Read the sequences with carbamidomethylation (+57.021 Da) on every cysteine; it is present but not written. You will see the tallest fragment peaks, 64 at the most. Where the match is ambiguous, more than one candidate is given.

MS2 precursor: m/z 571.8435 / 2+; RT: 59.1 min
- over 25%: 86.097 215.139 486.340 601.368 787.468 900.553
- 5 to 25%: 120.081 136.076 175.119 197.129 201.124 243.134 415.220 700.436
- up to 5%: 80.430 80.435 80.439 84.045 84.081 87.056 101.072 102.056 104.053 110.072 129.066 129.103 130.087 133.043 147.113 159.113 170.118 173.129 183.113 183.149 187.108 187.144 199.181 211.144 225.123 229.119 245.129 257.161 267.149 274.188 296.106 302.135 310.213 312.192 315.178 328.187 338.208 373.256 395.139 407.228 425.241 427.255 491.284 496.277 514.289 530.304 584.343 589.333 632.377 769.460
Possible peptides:
#1 EIISVDLVVR, confident, 99%
Molecular formula: C51H91N13O16; Theoretical neutral mass: 1141.6707 Da; Precursor mass error: +1.6 ppm; Bond coverage: 8 of 9
Peak labels: 787.468 -> y7; 86.097 -> imm. L/I; 900.553 -> y8; 215.139 -> a2; 601.368 -> y5; 486.340 -> y4; 700.436 -> y6; 243.134 -> b2; 175.119 -> y1; 415.220 -> int. ISVD; 201.124 -> int. IS; 373.256 -> y3; 225.123 -> b2-H2O; 257.161 -> y2-NH3; 302.135 -> int. SVD; 159.113 -> int. SV-CO; 274.188 -> y2; 102.056 -> a1; 183.113 -> int. IS-H2O; 84.045 -> imm. E-H2O; 173.129 -> int. IS-CO; 328.187 -> int. VDL; 425.241 -> b4-H2O; 229.119 -> int. DL; 187.108 -> int. SV; 427.255 -> int. VDLV; 338.208 -> b3-H2O; 584.343 -> y5-NH3; 769.460 -> y7-H2O

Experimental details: Sample conditions: organism: Treponema phagedenis; material: cell pellet. Proteins were digested with trypsin. Spectra were acquired on Q Exactive.